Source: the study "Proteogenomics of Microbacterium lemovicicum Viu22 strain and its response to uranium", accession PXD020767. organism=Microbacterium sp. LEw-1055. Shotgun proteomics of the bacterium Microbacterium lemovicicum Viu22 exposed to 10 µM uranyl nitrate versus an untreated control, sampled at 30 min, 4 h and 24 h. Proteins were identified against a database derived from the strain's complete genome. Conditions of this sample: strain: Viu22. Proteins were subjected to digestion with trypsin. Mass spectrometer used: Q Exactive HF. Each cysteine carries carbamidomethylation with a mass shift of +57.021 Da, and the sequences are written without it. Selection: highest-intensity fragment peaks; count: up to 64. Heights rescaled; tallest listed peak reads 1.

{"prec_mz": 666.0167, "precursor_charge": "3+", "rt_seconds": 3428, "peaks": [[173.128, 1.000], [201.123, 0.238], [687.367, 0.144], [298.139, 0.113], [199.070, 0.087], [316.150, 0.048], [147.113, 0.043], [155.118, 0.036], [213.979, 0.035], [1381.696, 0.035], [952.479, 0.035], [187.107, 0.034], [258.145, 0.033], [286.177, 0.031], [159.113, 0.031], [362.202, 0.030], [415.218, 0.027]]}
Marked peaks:
m/z 147.113: y(1)+
m/z 159.113: SV-CO internal
m/z 173.128: a(2)+
m/z 187.107: SV internal
m/z 201.123: b(2)+
m/z 258.145: y(2)-NH3+
m/z 286.177: SVV internal
m/z 298.139: VES-H2O internal
m/z 316.150: VES internal
m/z 362.202: y(3)+
m/z 415.218: VESV internal
m/z 687.367: y(6)+
m/z 952.479: y(8)+
m/z 1381.696: y(12)+
Potential peptides: {"TVESVVLSTQHQPDISQK": 0.90}
Modified residues: none; Calculated monoisotopic mass: 1995.0273 Da; Explained intensity: 92%; Bond coverage: 6 of 17; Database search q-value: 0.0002; Observed mass: 1995.028 Da